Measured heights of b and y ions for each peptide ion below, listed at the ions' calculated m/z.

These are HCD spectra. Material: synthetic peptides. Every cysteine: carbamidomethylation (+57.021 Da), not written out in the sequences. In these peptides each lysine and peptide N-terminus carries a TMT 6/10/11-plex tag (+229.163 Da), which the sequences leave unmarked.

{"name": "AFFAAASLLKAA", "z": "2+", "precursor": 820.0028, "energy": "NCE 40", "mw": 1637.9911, "msms": [[301.207,100,"b1"],[448.276,80,"b2"],[518.350,42,"y3"],[595.344,65,"b3"],[631.434,31,"y4"],[666.381,65,"b4"],[737.418,59,"b5"],[739.960,27,"b10^2"],[744.518,11,"y5"],[808.456,42,"b6"],[831.550,26,"y6"],[895.488,53,"b7"],[902.587,20,"y7"],[973.624,20,"y8"],[1008.572,14,"b8"],[1044.661,12,"y9"],[1121.656,14,"b9"],[1191.730,9,"y10"],[1338.798,8,"y11"]]}

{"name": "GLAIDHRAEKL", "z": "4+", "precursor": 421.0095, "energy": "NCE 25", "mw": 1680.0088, "msms": [[132.102,1,"y1"],[287.192,3,"b1"],[328.205,22,"y6^3"],[331.533,2,"b7^3"],[355.212,1,"b8^3"],[366.547,9,"y7^3"],[398.226,5,"b9^3"],[400.276,28,"b2"],[404.242,15,"y8^3"],[418.745,2,"b6^2"],[423.274,8,"y5^2"],[427.921,7,"y9^3"],[471.313,82,"b3"],[489.360,3,"y2"],[491.803,72,"y6^2"],[517.312,6,"b10^3"],[549.317,100,"y7^2"],[584.397,6,"b4"],[605.859,18,"y8^2"],[618.402,1,"y3"],[641.377,3,"y9^2"],[699.424,10,"b5"]]}

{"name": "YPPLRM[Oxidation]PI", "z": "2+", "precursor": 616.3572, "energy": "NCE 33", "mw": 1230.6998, "msms": [[229.155,27,"y2"],[376.190,3,"y3"],[393.234,100,"b1"],[420.244,7,"y7^2"],[428.766,38,"b5^2"],[490.286,6,"b2"],[502.283,10,"b6^2"],[700.423,5,"b4"],[742.428,3,"y6"],[839.481,35,"y7"],[856.524,2,"b5"],[1003.560,1,"b6"]]}

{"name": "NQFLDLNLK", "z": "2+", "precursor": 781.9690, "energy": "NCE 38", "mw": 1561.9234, "msms": [[344.213,45,"b1"],[376.276,63,"y1"],[472.272,56,"b2"],[489.360,28,"y2"],[603.403,31,"y3"],[619.340,41,"b3"],[716.487,62,"y4"],[732.424,25,"b4"],[831.514,26,"y5"],[847.451,100,"b5"],[944.598,21,"y6"],[960.535,16,"b6"],[1074.578,25,"b7"],[1091.666,14,"y7"],[1187.662,14,"b8"],[1219.725,7,"y8"]]}

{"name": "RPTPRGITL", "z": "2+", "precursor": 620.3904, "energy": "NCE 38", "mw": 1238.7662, "msms": [[132.102,3,"y1"],[233.150,21,"y2"],[386.271,71,"b1"],[419.266,32,"b5^2"],[447.777,8,"b6^2"],[504.319,8,"b7^2"],[554.843,21,"b8^2"],[656.409,11,"y6"],[854.509,100,"y8"]]}

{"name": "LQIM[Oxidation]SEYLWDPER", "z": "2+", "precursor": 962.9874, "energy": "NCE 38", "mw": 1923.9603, "msms": [[175.119,21,"y1"],[343.254,15,"b1"],[401.214,100,"y3"],[471.313,19,"b2"],[516.241,2,"y4"],[584.397,7,"b3"],[947.507,1,"b6"],[978.468,2,"y7"],[1107.510,1,"y8"],[1110.570,1,"b7"],[1194.543,1,"y9"]]}

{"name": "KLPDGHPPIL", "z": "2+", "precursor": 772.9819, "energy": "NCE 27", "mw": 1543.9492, "msms": [[342.239,5,"y3"],[439.292,100,"y4"],[553.840,25,"b6^2"],[587.428,4,"b1"],[602.366,19,"b7^2"],[633.372,9,"y6"],[650.893,1,"b8^2"],[700.512,5,"b2"],[707.435,20,"b9^2"],[845.452,2,"y8"],[912.592,14,"b4"],[969.613,2,"b5"],[1106.672,38,"b6"]]}

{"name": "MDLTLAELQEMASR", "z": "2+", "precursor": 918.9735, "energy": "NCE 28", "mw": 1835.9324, "msms": [[175.119,15,"y1"],[262.151,4,"y2"],[361.211,29,"b1"],[464.229,24,"y4"],[476.238,100,"b2"],[589.322,24,"b3"],[593.271,5,"y5"],[690.369,25,"b4"],[721.330,10,"y6"],[803.453,33,"b5"],[834.414,25,"y7"],[874.491,24,"b6"],[963.456,20,"y8"],[1003.533,35,"b7"],[1034.494,27,"y9"],[1116.617,14,"b8"],[1147.578,16,"y10"],[1244.676,6,"b9"],[1248.625,24,"y11"],[1361.709,45,"y12"],[1373.718,13,"b10"],[1476.736,17,"y13"],[1504.759,4,"b11"]]}

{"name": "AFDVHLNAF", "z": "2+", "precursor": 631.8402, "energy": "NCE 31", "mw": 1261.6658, "msms": [[166.086,2,"y1"],[301.207,2,"b1"],[351.166,2,"y3"],[400.219,100,"b5^2"],[448.276,1,"b2"],[456.761,31,"b6^2"],[513.782,76,"b7^2"],[549.301,36,"b8^2"],[563.303,71,"b3"],[601.309,4,"y5"],[662.371,90,"b4"],[700.378,5,"y6"],[799.430,32,"b5"],[912.514,7,"b6"]]}